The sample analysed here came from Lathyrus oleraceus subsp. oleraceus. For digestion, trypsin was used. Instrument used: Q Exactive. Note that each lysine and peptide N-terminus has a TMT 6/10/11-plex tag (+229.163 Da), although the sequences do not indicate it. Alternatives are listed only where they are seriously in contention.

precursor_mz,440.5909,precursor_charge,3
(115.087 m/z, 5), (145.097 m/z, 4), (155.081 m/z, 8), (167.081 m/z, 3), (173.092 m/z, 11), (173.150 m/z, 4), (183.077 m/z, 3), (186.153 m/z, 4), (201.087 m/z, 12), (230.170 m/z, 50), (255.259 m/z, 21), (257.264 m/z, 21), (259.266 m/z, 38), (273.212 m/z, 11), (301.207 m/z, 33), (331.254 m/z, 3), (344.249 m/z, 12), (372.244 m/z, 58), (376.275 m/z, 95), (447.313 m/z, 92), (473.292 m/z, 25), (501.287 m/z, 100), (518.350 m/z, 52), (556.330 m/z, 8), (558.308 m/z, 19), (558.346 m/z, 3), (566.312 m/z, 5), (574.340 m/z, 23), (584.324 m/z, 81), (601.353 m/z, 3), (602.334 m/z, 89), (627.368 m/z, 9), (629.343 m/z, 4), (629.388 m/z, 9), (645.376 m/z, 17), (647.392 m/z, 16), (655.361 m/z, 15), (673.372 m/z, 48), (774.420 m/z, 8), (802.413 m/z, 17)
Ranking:
1) AAETAEAAK (prob. 99%)
Elemental formula: C51[13C]8H100N12[15N]2O19
Monoisotopic mass: 1318.7498 Da
Mass error: +0.8 ppm
Share of listed intensity explained: 85%
Bonds covered: 8 of 8
Source protein: Late embryogenesis abundant protein ECP63-like domain-containing protein (KIW84_062107, A0A9D5A5D8)
Species: Pisum sativum
Stretches of unproven order: none
Fragment assignments: 145.097 is int. TA-CO | 155.081 is int. TA-H2O | 173.092 is int. TA | 183.077 is int. AE-H2O | 201.087 is int. AE | 230.170 is whole tag | 273.212 is a1 | 301.207 is b1 | 344.249 is a2 | 372.244 is b2 | 376.275 is y1 | 447.313 is y2 | 473.292 is a3 | 501.287 is b3 | 518.350 is y3 | 574.340 is a4 | 584.324 is b4-H2O | 602.334 is b4 | 629.388 is y4-H2O | 645.376 is a5 | 647.392 is y4 | 655.361 is b5-H2O | 673.372 is b5 | 774.420 is a6 | 802.413 is b6